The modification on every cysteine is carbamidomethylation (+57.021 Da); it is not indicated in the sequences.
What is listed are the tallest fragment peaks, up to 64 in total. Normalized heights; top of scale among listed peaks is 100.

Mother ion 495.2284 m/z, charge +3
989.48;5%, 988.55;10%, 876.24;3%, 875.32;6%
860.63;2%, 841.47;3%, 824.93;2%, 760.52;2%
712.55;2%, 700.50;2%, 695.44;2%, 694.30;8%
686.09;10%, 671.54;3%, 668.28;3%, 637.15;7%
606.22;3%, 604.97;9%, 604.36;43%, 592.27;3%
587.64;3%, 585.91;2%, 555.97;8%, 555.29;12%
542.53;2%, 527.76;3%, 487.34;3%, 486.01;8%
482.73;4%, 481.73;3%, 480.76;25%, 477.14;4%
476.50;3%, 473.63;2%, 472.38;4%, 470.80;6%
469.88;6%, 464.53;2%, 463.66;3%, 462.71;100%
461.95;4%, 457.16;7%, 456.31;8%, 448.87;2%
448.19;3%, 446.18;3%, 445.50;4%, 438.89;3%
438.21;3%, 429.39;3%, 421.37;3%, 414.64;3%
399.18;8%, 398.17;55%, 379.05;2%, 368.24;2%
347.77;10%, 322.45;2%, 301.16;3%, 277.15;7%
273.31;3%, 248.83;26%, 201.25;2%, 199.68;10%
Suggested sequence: IYLHQEGFPGS(+79.97)R
Confidence in the match: 99%
Monoisotopic mass: 1482.6657 Da
Precursor mass error: -1.6 ppm
Intensity explained: 59%
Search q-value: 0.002
Observed mass: 1482.663 Da
Residues the ladder does not order: L3-G7, P9-R12
Identified fragments: 199.68 y4-H3PO4 2+ | 248.83 y4 2+ | 273.31 y5-H3PO4 2+ | 277.15 b2 | 301.16 y3-H3PO4 | 398.17 y4-H3PO4 | 421.37 b7 2+ | 462.71 prec-H3PO4 3+ | 486.01 b8-H2O 2+ | 555.29 y10-H3PO4 2+ | 604.36 y10 2+ | 686.09 y11 2+ | 841.47 b7 | 988.55 b8 | 989.48 b8 13C

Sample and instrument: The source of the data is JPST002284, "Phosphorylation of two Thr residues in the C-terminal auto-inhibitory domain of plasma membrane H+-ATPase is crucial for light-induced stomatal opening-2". Sample: Arabidopsis thaliana. Sample conditions: material: guard cell protoplasts; extract: phosphopeptide enrichment (HAMMOC titania). The proteins had been digested by trypsin. The spectra were recorded on LTQ Orbitrap. Fragment masses are of low resolution, good to about 0.5 m/z.